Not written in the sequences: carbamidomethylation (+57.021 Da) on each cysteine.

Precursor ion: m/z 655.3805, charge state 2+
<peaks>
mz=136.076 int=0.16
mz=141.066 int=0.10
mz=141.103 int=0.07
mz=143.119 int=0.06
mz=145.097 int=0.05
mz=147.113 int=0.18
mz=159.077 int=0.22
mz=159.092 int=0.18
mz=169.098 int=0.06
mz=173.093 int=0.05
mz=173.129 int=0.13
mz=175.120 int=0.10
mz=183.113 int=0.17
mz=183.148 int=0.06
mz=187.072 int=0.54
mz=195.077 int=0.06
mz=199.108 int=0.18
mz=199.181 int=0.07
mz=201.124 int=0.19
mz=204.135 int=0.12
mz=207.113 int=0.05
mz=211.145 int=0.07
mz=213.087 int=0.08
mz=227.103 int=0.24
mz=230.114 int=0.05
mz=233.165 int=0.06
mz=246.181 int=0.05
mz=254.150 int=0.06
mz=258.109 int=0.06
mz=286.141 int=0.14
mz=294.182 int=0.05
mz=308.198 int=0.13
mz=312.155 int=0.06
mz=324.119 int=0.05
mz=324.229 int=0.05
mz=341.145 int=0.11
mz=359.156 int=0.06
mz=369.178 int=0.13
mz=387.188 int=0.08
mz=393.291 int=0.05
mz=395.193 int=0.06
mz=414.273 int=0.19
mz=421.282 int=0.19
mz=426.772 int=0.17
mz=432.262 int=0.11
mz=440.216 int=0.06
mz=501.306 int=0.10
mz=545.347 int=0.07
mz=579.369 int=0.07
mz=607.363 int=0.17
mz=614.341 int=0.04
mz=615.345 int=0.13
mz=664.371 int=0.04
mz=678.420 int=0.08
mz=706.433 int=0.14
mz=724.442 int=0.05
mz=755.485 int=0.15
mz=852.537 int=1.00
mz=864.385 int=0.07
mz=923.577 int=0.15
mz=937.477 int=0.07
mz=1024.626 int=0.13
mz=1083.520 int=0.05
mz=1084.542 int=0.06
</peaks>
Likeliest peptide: GEVTAPPLLWVK (high)
Modified residues: none
Formula: C63H100N14O16
Monoisotopic mass: 1308.7442 Da
Precursor error: +1.7 ppm
Backbone bonds with an ion: 9 of 11
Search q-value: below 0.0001
Source protein: Xylulose kinase (A0A8R2AH40)
Location: 58-69
Protein's organism: Bombyx mori
Precursor neutral mass: 1308.746 Da
Order not fixed by the main ion series: G1-E2, P7-L8
Peak annotations:
<peaks>
mz=136.076 int=0.16 <?>
mz=141.066 int=0.10 <?>
mz=141.103 int=0.07 <AP-CO internal>
mz=143.119 int=0.06 <?>
mz=145.097 int=0.05 <TA-CO internal>
mz=147.113 int=0.18 <y1>
mz=159.077 int=0.22 <a2>
mz=159.092 int=0.18 <immonium W>
mz=169.098 int=0.06 <AP internal>
mz=173.093 int=0.05 <TA internal>
mz=173.129 int=0.13 <VT-CO internal>
mz=175.120 int=0.10 <?>
mz=183.113 int=0.17 <VT-H2O internal>
mz=183.148 int=0.06 <PL-CO internal>
mz=187.072 int=0.54 <b2>
mz=195.077 int=0.06 <?>
mz=199.108 int=0.18 <?>
mz=199.181 int=0.07 <?>
mz=201.124 int=0.19 <VT internal>
mz=204.135 int=0.12 <?>
mz=207.113 int=0.05 <?>
mz=211.145 int=0.07 <PL internal>
mz=213.087 int=0.08 <?>
mz=227.103 int=0.24 <?>
mz=230.114 int=0.05 <?>
mz=233.165 int=0.06 <?>
mz=246.181 int=0.05 <y2>
mz=254.150 int=0.06 <?>
mz=258.109 int=0.06 <?>
mz=286.141 int=0.14 <b3>
mz=294.182 int=0.05 <?>
mz=308.198 int=0.13 <PPL internal>
mz=312.155 int=0.06 <?>
mz=324.119 int=0.05 <?>
mz=324.229 int=0.05 <PLL internal>
mz=341.145 int=0.11 <?>
mz=359.156 int=0.06 <?>
mz=369.178 int=0.13 <b4-H2O>
mz=387.188 int=0.08 <b4>
mz=393.291 int=0.05 <?>
mz=395.193 int=0.06 <?>
mz=414.273 int=0.19 <?>
mz=421.282 int=0.19 <PPLL internal>
mz=426.772 int=0.17 <y7++>
mz=432.262 int=0.11 <y3>
mz=440.216 int=0.06 <b5-H2O>
mz=501.306 int=0.10 <?>
mz=545.347 int=0.07 <y4>
mz=579.369 int=0.07 <?>
mz=607.363 int=0.17 <PPLLW internal>
mz=614.341 int=0.04 <?>
mz=615.345 int=0.13 <?>
mz=664.371 int=0.04 <?>
mz=678.420 int=0.08 <?>
mz=706.433 int=0.14 <PPLLWV internal>
mz=724.442 int=0.05 <?>
mz=755.485 int=0.15 <y6>
mz=852.537 int=1.00 <y7>
mz=864.385 int=0.07 <?>
mz=923.577 int=0.15 <y8>
mz=937.477 int=0.07 <?>
mz=1024.626 int=0.13 <y9>
mz=1083.520 int=0.05 <?>
mz=1084.542 int=0.06 <?>
</peaks>

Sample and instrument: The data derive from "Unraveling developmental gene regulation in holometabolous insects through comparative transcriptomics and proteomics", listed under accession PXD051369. Organism(s): Bombyx mori. Experimental condition: material: whole animal; time: pupa, day 3 post-pupation; stage: pupa. Proteins were cut into peptides with trypsin. The fragmentation method was HCD, and the measurements were made on Orbitrap Exploris 480.